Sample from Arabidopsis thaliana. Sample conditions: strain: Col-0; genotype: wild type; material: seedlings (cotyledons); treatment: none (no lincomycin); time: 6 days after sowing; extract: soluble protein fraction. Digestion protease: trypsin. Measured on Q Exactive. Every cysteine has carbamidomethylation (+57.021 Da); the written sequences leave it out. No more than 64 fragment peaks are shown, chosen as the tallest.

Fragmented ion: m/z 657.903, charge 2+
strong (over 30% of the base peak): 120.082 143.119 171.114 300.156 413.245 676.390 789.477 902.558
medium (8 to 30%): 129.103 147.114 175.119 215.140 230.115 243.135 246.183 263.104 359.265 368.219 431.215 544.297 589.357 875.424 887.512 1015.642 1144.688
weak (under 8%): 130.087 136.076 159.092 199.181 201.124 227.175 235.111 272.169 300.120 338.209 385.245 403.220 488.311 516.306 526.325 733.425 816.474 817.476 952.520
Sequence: GIELILSTEIVK - 0.99
PTMs: none | Monoisotopic mass: 1313.7806 Da | Matched intensity: 79% | Bonds covered: 10 of 11 | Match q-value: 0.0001 | Order not fixed by the main ion series: G1-I2
Peak annotations:
- 143.119: a2+
- 171.114: b2+
- 789.477: y7+
- 300.156: b3+
- 676.390: y6+
- 902.558: y8+
- 413.245: b4+
- 243.135: int(IE)
- 431.215: int(LSTE)
- 215.140: int(IE-CO)
- 129.103: y1-H2O+
- 1015.642: y9+
- 147.114: y1+
- 246.183: y2+
- 589.357: y5+
- 1144.688: y10+
- 359.265: y3+
- 227.175: int(LI)
- 201.124: int(LS)
- 130.087: y1-NH3+
- 199.181: int(LI-CO)
- 526.325: b5+
- 385.245: a4+
- 488.311: y4+